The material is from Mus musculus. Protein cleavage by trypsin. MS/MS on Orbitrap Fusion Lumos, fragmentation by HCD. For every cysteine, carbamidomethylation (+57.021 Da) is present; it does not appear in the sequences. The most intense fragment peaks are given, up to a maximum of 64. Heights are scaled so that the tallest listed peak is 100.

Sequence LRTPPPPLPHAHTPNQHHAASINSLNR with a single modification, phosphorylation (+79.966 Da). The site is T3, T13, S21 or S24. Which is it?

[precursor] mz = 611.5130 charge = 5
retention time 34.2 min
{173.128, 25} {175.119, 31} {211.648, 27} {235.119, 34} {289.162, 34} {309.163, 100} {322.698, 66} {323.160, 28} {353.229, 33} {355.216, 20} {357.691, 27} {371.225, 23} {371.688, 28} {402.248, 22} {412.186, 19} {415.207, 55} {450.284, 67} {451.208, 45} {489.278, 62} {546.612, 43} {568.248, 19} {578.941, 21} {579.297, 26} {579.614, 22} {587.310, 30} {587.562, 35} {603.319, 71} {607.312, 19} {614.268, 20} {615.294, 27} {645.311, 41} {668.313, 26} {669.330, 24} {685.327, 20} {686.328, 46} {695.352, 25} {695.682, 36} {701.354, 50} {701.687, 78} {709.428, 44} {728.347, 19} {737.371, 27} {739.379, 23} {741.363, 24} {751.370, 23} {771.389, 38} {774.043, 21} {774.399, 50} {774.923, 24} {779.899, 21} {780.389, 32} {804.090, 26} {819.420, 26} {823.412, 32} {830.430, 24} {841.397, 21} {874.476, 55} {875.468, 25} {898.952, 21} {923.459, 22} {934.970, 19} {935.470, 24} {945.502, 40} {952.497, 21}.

T3 fits b3 at 451.208, b5 at 645.311 and y19+++ at 701.354; the alternative, T13, fails to. Compatible with b3 at 451.208, y19+++ at 701.354 and y8 at 874.476: T3. Not compatible: S21. Checked against y4 at 489.278, y5 at 603.319 and y8 at 874.476: T3 fits, no fit for S24. The modification is assigned to T3: LRT[Phospho]PPPPLPHAHTPNQHHAASINSLNR.

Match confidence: confident, 99%
Explained peaks: 175.119 y1, 235.119 internal PH, 289.162 y2, 322.698 b6-H3PO4++, 323.160 b5++, 353.229 b3-H3PO4, 371.225 b7-H3PO4++, 371.688 b6++, 402.248 y3, 450.284 b4-H3PO4, 451.208 b3, 489.278 y4, 603.319 y5, 645.311 b5, 701.354 y19+++, 701.687 y19+++ M+1, 739.379 b13-H2O++, 771.389 y21+++, 779.899 y14++, 830.430 y15++, 874.476 y8, 898.952 y16++, 935.470 b8-NH3, 945.502 y9, 952.497 b8